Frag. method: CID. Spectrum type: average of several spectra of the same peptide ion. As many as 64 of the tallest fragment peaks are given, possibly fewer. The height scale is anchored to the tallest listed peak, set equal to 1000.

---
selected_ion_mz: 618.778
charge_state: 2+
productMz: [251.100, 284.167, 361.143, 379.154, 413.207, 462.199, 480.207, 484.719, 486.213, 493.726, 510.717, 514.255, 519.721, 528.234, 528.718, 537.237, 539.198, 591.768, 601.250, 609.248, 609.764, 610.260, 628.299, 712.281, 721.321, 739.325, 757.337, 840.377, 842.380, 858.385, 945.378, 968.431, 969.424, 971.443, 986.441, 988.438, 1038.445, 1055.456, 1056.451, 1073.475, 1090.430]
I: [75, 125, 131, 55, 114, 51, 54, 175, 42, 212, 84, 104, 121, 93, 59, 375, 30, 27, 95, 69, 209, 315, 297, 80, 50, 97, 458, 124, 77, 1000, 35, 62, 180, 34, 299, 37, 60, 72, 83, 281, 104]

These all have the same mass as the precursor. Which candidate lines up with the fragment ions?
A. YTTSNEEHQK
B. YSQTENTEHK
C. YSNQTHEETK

(B)
The matched b and y ions number 3 for A, 15 for B and 6 for C.

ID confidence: 99%
Identified fragments: b2 (251.100), y2 (284.167), b3-H2O (361.143), b3 (379.154), y3 (413.207), b4-H2O (462.199), b4 (480.207), y8-H2O(2+) (484.719), y8(2+) (493.726), y4 (514.255), y9-H2O(2+) (528.234), y9-NH3(2+) (528.718), y9(2+) (537.237), b5 (609.248), p-H2O(2+) (609.764), p-NH3(2+) (610.260), y5 (628.299), y6-H2O (739.325), y6 (757.337), y7-H2O (840.377), y7 (858.385), y8-H2O (968.431), y8-NH3 (969.424), y8 (986.441), y9-H2O (1055.456), y9-NH3 (1056.451), y9 (1073.475), b9 (1090.430)